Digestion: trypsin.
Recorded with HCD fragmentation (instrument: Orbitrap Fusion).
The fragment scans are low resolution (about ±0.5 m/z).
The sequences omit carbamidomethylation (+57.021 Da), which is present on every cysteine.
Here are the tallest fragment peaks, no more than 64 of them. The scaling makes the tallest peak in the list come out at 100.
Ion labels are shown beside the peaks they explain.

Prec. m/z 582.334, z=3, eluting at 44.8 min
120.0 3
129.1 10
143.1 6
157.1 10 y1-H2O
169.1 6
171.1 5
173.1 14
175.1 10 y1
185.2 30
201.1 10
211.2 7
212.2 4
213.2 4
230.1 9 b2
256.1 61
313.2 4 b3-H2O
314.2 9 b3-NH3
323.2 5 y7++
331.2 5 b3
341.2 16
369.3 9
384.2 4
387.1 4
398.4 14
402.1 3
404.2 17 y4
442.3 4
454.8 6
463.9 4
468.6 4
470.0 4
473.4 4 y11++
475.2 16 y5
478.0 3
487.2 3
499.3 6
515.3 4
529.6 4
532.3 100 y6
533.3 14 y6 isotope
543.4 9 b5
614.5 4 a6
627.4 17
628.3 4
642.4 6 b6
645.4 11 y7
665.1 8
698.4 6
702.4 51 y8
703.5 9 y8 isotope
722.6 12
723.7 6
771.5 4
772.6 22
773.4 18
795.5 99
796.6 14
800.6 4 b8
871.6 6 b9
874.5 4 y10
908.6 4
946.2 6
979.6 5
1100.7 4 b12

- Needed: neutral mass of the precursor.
  The calculation (m/z − 1.00728) × 3 returns 1743.980 Da.

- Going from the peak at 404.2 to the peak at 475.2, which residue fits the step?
  For a gap of 71.0, the match is alanine (A), with residue mass 71.0.

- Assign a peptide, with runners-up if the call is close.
  TKTVLVTGATAGIGAGTAR
Conf.: confident, 99%
Other contenders: none found

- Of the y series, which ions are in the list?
  y1, y4, y5, y6, y7, y8, y10 and y11.

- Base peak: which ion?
  The identity of the m/z 532.3 peak is y6: the last 6 residues (GAGTAR), charge 1+.

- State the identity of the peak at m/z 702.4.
  For m/z 702.4, the assignment is y8: the last 8 residues (GIGAGTAR), charge 1+.

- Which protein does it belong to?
  SDR family NAD(P)-dependent oxidoreductase (N4G62_10425, A0ABU5LRS7, Sphingomonas sanguinis), residues 2 to 20 (not unique: other genes encoding it, 4).